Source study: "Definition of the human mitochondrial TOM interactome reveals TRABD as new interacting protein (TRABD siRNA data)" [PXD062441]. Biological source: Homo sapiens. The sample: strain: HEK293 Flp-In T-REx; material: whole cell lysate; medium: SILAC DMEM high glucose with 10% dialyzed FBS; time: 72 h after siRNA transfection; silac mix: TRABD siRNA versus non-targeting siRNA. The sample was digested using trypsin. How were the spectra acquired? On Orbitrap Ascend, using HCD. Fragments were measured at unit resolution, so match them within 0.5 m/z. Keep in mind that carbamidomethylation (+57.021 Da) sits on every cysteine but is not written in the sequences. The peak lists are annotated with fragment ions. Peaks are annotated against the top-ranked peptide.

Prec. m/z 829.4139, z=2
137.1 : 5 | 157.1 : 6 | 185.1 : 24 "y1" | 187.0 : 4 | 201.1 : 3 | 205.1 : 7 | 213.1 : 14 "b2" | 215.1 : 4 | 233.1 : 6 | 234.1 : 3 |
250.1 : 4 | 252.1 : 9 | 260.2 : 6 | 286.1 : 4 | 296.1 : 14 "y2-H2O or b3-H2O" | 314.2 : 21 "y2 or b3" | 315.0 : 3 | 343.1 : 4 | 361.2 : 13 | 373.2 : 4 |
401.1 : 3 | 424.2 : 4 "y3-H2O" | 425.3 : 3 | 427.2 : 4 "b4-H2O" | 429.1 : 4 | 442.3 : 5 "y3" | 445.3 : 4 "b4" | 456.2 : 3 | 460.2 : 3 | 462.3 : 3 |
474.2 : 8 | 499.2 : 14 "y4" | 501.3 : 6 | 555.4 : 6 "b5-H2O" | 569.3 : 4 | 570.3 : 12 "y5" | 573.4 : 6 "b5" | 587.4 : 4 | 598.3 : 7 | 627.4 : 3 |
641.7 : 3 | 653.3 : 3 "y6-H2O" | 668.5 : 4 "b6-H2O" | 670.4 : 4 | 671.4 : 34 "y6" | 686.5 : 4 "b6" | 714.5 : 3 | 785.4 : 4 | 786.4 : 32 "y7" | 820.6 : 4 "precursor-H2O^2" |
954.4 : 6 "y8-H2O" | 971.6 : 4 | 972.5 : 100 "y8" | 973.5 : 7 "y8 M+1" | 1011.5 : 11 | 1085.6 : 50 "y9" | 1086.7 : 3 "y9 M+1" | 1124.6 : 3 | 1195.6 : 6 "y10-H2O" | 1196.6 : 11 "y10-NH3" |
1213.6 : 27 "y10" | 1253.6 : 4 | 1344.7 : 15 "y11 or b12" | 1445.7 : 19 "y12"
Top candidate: LVTMQIWDTAGQER[Label:13C(6)15N(4)]
Confidence: very strong, 99%
Mods: a heavy SILAC label on R14; Formula: C65[13C]6H114N16[15N]4O23S; Calculated monoisotopic mass: 1656.8169 Da; Mass error: -2.2 ppm; Share of listed intensity explained: 72%; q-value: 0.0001; Precursor neutral mass: 1656.813 Da; Stretches of unproven order: L1-V2, T3-M4, Q12-E13